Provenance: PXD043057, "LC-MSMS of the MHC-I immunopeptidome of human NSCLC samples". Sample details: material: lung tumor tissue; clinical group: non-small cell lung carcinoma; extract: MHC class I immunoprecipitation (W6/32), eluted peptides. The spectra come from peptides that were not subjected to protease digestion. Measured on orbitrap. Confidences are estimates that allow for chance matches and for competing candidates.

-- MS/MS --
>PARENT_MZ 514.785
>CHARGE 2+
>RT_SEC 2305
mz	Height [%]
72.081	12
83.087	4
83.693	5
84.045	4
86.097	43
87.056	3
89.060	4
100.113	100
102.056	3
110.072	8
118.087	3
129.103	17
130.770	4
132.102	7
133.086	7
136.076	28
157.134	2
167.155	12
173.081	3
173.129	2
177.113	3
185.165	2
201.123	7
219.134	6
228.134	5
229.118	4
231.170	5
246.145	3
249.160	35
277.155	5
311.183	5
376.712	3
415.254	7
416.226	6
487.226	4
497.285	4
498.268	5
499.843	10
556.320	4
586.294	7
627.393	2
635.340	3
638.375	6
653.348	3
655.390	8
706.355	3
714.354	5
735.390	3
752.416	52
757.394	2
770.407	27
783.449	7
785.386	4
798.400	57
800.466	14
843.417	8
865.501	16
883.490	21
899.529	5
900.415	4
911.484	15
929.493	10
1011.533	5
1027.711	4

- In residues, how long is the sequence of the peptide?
  Residue count: 9.

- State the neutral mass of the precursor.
  1027.555 Da, obtained as 2 × (m/z − 1.00728).

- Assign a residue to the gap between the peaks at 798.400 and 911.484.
  Difference 113.084, in line with leucine or isoleucine (L/I) (residue mass 113.084).

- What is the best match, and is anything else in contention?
  YINGRGHLV (99%)

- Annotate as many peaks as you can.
  72.081 is imm V | 86.097 is imm L/I | 87.056 is imm N | 110.072 is imm H | 118.087 is y1 | 136.076 is imm Y | 228.134 is internal-IN | 231.170 is y2 | 249.160 is a2 | 277.155 is b2 | 376.712 is y7++ | 638.375 is y6 | 735.390 is y7-NH3 | 752.416 is y7 | 770.407 is a7 | 798.400 is b7 | 865.501 is y8 | 883.490 is a8 | 911.484 is b8

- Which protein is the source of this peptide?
  Nectin-4 (NECTIN4, Q96NY8), residues 502 to 510.

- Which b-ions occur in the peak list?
  b2, b7 and b8.

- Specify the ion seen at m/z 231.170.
  m/z: 231.170 | Ion: y2 | Description: the last 2 residues (LV), charge 1+

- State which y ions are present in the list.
  y1, y2, y6, y7 and y8.